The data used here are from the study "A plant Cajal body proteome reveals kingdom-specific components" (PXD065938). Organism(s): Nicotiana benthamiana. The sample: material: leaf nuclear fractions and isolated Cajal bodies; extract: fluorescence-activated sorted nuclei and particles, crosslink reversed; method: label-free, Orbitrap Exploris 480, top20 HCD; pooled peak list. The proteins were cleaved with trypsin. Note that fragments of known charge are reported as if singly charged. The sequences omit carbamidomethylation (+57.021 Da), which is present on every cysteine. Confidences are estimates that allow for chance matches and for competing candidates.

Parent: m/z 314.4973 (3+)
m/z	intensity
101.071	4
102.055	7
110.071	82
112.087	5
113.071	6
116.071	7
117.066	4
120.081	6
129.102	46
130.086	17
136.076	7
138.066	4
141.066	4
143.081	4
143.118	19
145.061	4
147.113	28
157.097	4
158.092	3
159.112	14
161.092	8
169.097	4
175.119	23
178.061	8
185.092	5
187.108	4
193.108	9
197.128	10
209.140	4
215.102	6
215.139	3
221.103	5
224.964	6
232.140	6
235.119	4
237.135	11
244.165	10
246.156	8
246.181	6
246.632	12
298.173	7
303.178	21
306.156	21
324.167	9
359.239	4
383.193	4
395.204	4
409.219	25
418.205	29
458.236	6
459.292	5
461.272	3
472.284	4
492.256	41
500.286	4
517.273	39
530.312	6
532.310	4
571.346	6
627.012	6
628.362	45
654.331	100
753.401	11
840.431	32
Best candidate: TSVHVDAGR - secure
Modifications: none
Bonds covered: 8 of 8
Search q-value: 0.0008
Order taken from the database: none
Fragment assignments: imm. H = 110.071 | imm. R-NH3 = 112.087 | y1-NH3 = 158.092 | SV-CO internal = 159.112 | a2 = 161.092 | SV-H2O internal = 169.097 | y1 = 175.119 | SV internal = 187.108 | VH-CO internal = 209.140 | VD internal = 215.102 | y2 = 232.140 | VH internal = 237.135 | y3 = 303.178 | SVH-H2O internal = 306.156 | SVH internal = 324.167 | y4 = 418.205 | y5 = 517.273 | y6 = 654.331 | y7 = 753.401 | y8 = 840.431